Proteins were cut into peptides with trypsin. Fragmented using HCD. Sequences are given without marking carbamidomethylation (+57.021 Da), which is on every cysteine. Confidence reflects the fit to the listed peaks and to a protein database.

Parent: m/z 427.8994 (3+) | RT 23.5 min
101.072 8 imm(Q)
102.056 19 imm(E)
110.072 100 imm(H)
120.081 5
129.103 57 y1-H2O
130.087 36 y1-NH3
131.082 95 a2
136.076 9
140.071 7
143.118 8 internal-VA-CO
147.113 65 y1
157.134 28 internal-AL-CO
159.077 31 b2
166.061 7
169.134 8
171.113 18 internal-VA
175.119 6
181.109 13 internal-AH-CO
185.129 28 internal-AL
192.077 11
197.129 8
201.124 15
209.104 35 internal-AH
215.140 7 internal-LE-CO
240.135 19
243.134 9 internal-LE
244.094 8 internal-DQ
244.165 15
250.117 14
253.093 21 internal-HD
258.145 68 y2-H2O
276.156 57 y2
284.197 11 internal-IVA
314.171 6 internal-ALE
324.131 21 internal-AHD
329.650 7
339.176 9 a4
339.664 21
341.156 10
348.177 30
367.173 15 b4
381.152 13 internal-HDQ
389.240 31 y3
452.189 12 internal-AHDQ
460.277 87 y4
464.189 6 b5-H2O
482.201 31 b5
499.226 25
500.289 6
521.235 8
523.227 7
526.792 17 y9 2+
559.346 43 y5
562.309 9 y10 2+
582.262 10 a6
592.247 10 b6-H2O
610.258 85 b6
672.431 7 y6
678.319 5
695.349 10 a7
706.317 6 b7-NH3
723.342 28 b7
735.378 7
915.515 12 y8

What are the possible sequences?
- SAAHDQIVALEK (prob. 99%)

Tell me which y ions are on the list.
y1, y2, y3, y4, y5, y6, y8, y9 and y10.

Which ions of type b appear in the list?
b2, b4, b5, b6 and b7.